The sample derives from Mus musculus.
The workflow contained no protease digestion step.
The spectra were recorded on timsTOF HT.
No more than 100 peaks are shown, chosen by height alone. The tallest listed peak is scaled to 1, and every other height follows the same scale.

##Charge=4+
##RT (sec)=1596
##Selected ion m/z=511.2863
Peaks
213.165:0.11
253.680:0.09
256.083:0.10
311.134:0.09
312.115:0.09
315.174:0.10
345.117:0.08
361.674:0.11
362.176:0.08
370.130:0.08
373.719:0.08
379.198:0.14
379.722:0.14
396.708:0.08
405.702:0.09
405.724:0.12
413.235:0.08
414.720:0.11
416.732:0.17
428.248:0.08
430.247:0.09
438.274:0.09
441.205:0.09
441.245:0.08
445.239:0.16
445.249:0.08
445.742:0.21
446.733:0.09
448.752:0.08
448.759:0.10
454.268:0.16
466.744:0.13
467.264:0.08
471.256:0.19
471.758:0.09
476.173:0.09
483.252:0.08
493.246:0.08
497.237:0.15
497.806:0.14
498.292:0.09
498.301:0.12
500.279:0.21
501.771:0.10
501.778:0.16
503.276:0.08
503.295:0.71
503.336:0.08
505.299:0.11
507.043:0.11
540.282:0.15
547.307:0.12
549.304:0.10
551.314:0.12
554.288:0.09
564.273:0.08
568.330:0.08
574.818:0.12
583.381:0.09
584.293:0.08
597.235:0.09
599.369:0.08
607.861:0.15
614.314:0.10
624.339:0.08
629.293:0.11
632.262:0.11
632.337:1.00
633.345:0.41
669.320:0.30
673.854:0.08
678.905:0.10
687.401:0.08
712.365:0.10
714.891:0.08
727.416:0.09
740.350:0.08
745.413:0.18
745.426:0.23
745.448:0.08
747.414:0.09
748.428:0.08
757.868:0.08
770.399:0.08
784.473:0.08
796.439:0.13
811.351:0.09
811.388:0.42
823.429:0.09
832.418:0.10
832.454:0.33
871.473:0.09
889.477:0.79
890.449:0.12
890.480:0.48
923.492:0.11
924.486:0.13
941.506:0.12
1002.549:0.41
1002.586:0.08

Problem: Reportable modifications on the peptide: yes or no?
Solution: None to report.

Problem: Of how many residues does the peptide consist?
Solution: Residue count: 19.

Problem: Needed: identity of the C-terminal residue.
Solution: Glutamate, written E.

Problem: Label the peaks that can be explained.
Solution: 311.13 (b3-18) | 312.12 (b3-17) | 379.20 (b7(2+)) | 405.70 (b8-18(2+)) | 414.72 (b8(2+)) | 416.73 (y7(2+)) | 445.24 (y8(2+)) | 471.26 (b9(2+)) | 471.76 (b9(2+) M+1) | 501.78 (y9(2+)) | 503.30 (y4) | 540.28 (b5-18) | 551.31 (y10(2+)) | 568.33 (b11-18(2+)) | 607.86 (y11(2+)) | 632.34 (y5) | 633.35 (y5 M+1) | 669.32 (b6-17) | 678.91 (y13(2+)) | 727.42 (y6-18) | 740.35 (b7-17) | 745.43 (y6) | 811.39 (b8-17) | 832.45 (y7) | 871.47 (y8-18) | 889.48 (y8) | 890.48 (y8 M+1) | 923.49 (b9-18) | 924.49 (b9-17) | 941.51 (b9) | 1002.55 (y9)

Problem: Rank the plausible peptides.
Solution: QEAKTQAALVLGSLEARKE 0.99

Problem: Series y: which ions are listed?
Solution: y4, y5, y6, y7, y8, y9, y10, y11 and y13.

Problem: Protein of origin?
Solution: Formimidoyltransferase-cyclodeaminase (Ftcd, Q91XD4), residues 523 to 541.

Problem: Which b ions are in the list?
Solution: b7, b8 and b9.

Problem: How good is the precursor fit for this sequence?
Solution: Compared with the calculated m/z (511.2865), the error amounts to -0.3 ppm.